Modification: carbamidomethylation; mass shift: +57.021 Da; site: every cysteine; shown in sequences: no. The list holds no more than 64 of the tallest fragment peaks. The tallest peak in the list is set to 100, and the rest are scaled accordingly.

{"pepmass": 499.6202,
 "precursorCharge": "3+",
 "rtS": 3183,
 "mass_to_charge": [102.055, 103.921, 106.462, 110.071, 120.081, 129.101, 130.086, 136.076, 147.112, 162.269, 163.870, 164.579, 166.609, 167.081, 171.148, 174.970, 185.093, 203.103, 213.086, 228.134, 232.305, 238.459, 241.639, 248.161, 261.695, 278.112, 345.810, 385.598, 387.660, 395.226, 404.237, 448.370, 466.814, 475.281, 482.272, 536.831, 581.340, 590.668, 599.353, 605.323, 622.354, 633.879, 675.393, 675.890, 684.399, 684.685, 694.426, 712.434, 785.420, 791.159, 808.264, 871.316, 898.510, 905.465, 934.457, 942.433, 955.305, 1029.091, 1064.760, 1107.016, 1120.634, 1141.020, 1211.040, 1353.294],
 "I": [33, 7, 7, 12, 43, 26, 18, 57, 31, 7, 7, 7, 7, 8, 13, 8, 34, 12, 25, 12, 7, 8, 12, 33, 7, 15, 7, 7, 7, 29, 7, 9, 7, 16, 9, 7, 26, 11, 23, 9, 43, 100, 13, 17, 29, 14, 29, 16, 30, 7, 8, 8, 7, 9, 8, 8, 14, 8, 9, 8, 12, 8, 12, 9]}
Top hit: [Acetyl]-STLRVLYNLFTK
Confidence: very strong, 99%
Modified residues: acetylation on the N-terminus | Backbone bonds with an ion: 8 of 11 | Residues whose order the peaks leave open: L3-V5, N8-L9
Peak identities:
147.112,y1
248.161,y2
395.226,y3
622.354,y5
785.420,y6
898.510,y7
633.879,y10(2+)
684.399,y11(2+)
599.353,b5
712.434,b6
129.101,y1-H2O
130.086,y1-NH3
605.323,y5-NH3
675.393,y11-H2O(2+)
675.890,y11-NH3(2+)
213.086,b2-H2O
482.272,b4-H2O
241.639,b4-H2O(2+)
581.340,b5-H2O
694.426,b6-H2O
102.055,a1
203.103,a2
228.134,internal NL
278.112,internal YN
120.081,imm(F)
136.076,imm(Y)

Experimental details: Sample: Homo sapiens. Digestion protease: trypsin. Ions fragmented via HCD.